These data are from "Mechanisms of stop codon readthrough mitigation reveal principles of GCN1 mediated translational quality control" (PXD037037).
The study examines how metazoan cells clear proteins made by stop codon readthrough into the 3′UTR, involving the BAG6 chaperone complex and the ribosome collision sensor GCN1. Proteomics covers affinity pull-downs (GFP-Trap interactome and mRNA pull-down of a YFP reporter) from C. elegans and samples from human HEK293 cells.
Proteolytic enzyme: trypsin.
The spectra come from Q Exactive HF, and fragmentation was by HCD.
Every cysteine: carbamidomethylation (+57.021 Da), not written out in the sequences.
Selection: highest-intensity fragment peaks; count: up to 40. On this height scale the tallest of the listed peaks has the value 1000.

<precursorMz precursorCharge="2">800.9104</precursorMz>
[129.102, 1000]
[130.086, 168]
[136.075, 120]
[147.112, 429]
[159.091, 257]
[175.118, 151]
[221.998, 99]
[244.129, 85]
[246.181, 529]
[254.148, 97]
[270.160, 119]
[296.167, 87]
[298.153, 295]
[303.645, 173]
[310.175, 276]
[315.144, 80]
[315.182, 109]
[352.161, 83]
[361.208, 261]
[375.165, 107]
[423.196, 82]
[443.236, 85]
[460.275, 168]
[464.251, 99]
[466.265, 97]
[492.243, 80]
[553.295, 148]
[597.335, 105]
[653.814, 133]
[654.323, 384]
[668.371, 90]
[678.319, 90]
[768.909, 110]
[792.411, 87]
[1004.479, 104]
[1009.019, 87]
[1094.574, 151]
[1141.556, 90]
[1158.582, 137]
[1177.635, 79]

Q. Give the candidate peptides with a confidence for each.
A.
1. KWQTM(ox)IEAHVDVK [99%]

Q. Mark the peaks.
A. 129.10: y1-H2O; 130.09: y1-NH3; 147.11: y1; 159.09: immonium W; 246.18: y2; 298.15: b2-NH3; 315.14: internal WQ; 315.18: b2; 352.16: internal HVD; 361.21: y3; 423.20: internal AHVD; 443.24: b3; 460.28: y4; 597.34: y5; 668.37: y6; 678.32: b11++; 768.91: precursor-CH4SO++; 1004.48: b8; 1141.56: b9; 1158.58: y10

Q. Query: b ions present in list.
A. b2, b3, b8, b9 and b11.

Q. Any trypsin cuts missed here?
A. 1 altogether: after K1.

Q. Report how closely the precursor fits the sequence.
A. The mass error is -1.0 ppm, as the calculated m/z is 800.9112.

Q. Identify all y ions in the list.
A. y1, y2, y3, y4, y5, y6 and y10.